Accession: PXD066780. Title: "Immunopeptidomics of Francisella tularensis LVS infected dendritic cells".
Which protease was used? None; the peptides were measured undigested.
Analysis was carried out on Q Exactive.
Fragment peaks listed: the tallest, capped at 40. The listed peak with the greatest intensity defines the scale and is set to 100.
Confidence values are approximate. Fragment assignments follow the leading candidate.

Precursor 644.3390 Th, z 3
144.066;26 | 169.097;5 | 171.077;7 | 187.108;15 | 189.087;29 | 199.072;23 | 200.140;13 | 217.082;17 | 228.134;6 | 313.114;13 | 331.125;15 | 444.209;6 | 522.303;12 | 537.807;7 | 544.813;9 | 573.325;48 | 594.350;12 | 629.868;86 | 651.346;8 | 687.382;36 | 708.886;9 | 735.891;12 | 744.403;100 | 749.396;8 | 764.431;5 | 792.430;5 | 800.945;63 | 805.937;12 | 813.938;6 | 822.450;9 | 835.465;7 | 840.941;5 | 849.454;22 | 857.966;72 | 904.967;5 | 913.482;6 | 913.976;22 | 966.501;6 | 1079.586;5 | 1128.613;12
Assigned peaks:
522.303  y4
651.346  y5
764.431  y6
835.465  y7
544.813  y9++
573.325  y10++
629.868  y11++
687.382  y12++
744.403  y13++
800.945  y14++
857.966  y15++
217.082  b2
331.125  b3
444.209  b4
1128.613  y10-NH3
735.891  y13-NH3++
792.430  y14-NH3++
849.454  y15-NH3++
199.072  b2-H2O
313.114  b3-H2O
189.087  a2
200.140  internal NL-CO
228.134  internal NL
Leading candidate: DTNLNDLGPRALEIYRA
Match confidence: 99%
Other possibilities: none
Chemical formula: C83H135N25O28
Monoisotopic mass: 1929.9908 Da
Error: +2.2 ppm
Intensity explained: 79%
Backbone bonds with an ion: 11 of 16
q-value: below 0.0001
Order taken from the database: D1-T2, P9-R10, I14-A17